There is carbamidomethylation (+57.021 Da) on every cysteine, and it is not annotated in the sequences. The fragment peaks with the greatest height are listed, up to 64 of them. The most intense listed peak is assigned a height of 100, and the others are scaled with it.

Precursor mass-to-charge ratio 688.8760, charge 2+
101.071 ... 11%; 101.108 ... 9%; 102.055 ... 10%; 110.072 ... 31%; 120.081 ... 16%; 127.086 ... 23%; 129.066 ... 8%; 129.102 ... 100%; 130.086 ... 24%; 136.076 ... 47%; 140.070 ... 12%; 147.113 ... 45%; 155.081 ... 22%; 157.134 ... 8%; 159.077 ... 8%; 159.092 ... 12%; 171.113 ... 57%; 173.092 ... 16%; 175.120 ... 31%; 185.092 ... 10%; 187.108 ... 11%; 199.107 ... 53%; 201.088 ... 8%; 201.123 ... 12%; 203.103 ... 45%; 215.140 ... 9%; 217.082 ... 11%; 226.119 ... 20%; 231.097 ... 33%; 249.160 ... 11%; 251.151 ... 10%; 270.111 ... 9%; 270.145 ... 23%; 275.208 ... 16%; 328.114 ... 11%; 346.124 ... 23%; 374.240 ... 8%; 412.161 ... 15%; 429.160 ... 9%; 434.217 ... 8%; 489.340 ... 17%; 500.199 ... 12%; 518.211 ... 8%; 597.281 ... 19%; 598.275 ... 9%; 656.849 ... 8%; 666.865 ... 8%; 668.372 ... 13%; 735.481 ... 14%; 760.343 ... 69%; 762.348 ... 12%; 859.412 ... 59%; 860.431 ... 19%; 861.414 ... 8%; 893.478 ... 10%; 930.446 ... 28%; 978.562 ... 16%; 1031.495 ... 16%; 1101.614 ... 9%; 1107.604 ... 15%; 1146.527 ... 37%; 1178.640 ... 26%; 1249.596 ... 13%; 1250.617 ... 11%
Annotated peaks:
147.113	y1
275.208	y2
489.340	y4
735.481	y6
978.562	y8
1107.604	y9
1178.640	y10
199.107	b2
270.145	b3
129.102	y1-H2O
130.086	y1-NH3
171.113	a2
101.108	immonium K
102.055	immonium E
120.081	immonium F
Hits:
1) (+26.02)-TAAENEFVTLKK, probability 65%
Observed mass: 1375.737 Da

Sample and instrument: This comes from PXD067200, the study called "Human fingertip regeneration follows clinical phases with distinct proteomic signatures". The sample was sourced from Homo sapiens. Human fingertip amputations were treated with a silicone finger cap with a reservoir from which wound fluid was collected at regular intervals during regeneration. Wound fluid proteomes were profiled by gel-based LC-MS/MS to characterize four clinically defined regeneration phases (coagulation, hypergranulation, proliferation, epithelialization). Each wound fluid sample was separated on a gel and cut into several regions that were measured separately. Conditions of this sample: material: wound fluid; clinical group: fingertip amputation wound; treatment: silicone finger cap. Protease: trypsin. Recorded on Q Exactive HF.